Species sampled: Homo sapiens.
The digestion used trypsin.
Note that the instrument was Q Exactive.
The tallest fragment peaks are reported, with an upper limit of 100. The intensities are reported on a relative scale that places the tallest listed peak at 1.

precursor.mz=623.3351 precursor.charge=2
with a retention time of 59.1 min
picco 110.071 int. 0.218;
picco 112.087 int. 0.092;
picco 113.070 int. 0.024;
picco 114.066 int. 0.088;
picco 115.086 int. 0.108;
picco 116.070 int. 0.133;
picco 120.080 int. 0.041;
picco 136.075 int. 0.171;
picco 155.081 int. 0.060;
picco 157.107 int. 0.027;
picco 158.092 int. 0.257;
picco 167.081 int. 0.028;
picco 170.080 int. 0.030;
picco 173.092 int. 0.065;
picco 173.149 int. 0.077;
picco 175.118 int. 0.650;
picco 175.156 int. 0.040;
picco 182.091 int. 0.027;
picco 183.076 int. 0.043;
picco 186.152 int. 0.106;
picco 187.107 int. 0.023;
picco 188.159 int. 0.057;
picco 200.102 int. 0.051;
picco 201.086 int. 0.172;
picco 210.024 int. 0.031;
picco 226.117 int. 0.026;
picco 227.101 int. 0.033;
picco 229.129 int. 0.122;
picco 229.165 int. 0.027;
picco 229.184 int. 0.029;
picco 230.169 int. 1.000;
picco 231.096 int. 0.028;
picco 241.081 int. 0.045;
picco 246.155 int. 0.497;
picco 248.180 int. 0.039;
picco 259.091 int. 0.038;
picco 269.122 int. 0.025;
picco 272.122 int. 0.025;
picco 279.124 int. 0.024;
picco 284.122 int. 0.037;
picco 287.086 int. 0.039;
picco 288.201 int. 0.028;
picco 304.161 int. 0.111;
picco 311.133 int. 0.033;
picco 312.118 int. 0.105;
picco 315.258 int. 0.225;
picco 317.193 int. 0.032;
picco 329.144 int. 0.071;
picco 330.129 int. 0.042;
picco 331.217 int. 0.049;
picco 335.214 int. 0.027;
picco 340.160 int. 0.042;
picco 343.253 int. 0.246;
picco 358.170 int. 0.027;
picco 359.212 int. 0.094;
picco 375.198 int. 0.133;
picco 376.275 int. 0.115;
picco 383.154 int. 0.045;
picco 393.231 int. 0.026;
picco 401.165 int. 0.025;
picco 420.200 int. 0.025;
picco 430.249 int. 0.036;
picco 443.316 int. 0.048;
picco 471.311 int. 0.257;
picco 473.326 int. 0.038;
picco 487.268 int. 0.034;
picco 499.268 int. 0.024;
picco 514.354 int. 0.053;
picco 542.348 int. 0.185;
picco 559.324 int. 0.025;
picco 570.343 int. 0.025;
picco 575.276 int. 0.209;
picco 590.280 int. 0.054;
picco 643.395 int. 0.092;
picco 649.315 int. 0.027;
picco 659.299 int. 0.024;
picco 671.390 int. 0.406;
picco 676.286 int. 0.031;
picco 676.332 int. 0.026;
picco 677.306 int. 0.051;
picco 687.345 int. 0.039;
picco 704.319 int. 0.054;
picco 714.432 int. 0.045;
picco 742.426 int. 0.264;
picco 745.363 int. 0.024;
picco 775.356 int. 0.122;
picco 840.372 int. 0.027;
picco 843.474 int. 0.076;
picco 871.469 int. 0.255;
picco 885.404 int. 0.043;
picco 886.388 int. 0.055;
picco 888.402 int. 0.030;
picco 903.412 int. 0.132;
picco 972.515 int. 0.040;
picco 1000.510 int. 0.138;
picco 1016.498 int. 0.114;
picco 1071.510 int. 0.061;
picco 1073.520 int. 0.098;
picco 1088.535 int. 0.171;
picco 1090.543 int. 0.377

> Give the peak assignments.
y1 = 175.12; y2 = 246.16; y3 = 375.20; y5 = 575.28; y6 = 704.32; y7 = 775.36; y8 = 903.41; b1 = 343.25; b2 = 471.31; b3 = 542.35; b4 = 671.39; b5 = 742.43; b6 = 871.47; b7 = 1000.51; y1-H2O = 157.11; y1-NH3 = 158.09; y2-NH3 = 229.13; y3-NH3 = 358.17; y8-H2O = 885.40; y8-NH3 = 886.39; a1 = 315.26; a2 = 443.32; a3 = 514.35; a4 = 643.40; a5 = 714.43; a6 = 843.47; a7 = 972.52; int AE-CO = 173.09; int AE-H2O = 183.08; int QA = 200.10; int AE = 201.09; int EE-CO = 231.10; int EE-H2O = 241.08; int EE = 259.09; int AEA = 272.12; int QAE-H2O = 311.13; int EAE-H2O = 312.12; int QAE = 329.14; int EAE = 330.13; int AEAE = 401.17; immonium R-NH3 = 112.09; whole tag = 230.17

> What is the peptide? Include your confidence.
[TMT6plex]-LQAEAEEAR
Estimated probability: 99%
Alternatives: none

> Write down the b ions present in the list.
b1, b2, b3, b4, b5, b6 and b7.

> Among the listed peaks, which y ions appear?
y1, y2, y3, y5, y6, y7 and y8.